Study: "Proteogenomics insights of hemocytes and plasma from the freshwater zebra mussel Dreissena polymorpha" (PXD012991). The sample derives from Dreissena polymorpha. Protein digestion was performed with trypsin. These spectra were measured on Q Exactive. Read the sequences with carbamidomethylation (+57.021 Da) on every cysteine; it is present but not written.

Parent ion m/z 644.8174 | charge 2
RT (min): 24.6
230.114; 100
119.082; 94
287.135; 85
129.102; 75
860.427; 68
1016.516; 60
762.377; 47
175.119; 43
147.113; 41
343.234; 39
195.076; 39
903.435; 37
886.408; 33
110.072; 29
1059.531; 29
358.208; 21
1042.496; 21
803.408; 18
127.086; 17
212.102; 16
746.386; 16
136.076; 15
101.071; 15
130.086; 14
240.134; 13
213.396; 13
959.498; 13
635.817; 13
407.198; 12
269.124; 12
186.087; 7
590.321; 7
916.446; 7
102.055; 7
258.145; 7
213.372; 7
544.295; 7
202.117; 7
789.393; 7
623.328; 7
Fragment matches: -
Candidates, best first: no peptide assigned
Precursor neutral mass: 1287.620 Da